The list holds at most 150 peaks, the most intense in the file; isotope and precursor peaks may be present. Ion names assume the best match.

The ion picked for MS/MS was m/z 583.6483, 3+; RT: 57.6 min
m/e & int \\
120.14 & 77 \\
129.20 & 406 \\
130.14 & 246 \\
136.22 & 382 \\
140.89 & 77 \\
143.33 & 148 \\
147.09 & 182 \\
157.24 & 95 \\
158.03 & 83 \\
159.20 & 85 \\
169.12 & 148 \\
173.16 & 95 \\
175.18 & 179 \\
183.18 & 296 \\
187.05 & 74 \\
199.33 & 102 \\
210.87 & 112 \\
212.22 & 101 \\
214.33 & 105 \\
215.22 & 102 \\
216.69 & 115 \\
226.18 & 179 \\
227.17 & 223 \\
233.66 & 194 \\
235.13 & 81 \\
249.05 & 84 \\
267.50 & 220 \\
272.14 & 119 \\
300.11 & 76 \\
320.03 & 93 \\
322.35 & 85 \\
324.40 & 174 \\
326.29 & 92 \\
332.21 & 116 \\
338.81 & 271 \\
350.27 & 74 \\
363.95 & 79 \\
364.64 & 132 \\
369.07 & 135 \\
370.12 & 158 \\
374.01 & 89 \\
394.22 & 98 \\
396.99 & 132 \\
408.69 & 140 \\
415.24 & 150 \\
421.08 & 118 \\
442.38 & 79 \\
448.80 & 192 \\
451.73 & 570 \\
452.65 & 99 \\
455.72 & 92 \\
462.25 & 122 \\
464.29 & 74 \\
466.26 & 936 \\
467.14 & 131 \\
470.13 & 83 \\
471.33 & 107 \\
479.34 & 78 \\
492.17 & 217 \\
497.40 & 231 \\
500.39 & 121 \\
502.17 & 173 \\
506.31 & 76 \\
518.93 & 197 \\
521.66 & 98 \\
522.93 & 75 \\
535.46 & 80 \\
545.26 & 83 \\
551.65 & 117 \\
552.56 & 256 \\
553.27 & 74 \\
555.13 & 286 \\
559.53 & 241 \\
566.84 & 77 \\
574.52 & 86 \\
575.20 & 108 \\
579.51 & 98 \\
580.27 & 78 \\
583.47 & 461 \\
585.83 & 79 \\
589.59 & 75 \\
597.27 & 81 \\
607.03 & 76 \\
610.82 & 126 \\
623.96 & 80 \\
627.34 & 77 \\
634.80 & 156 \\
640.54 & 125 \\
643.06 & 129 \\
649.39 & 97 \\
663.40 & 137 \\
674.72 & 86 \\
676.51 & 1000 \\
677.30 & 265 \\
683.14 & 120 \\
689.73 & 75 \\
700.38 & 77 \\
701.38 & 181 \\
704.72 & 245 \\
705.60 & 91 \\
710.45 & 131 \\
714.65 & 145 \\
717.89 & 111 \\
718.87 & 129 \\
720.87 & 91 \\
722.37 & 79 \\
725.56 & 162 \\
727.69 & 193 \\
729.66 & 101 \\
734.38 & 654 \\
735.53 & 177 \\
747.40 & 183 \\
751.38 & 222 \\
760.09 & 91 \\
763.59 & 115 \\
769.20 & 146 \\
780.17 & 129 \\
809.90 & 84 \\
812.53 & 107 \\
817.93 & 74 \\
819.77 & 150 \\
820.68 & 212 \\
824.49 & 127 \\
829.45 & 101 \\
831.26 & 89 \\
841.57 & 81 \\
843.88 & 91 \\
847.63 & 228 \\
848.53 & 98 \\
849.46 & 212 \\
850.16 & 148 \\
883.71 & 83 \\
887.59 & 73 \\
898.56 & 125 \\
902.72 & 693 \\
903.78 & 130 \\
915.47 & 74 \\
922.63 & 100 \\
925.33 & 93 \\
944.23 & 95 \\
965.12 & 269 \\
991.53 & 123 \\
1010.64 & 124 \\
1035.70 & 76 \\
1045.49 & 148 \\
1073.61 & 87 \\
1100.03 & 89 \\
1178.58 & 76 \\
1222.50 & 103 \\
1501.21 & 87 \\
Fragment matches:
- y1, 175.18
- y2, 272.14
- y4, 466.26
- y5, 579.51
- y6, 676.51
- y8, 902.72
- y8 2+, 451.73
- b6, 663.40
- b7, 734.38
- b8, 847.63
- b10, 1073.61
- b11 2+, 585.83
- y1-H2O, 157.24
- a5, 506.31
- y4 M+1, 467.14
- b7 M+1, 735.53
- b8 M+1, 848.53
- y8 M+1, 903.78
ID: HEPGIEALPEPLPPPR, 99%
PTMs: none
Chemical formula: C80H125N21O23
Intensity explained: 24%

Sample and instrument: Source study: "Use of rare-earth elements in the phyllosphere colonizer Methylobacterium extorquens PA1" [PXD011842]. The material is from Methylorubrum extorquens PA1. The sample: strain: PA1; material: bacterial cells. The proteins had been digested by trypsin. For these measurements the instrument was Orbitrap Fusion and fragmentation was done by HCD. MS2 resolution: low (0.5 m/z tolerance).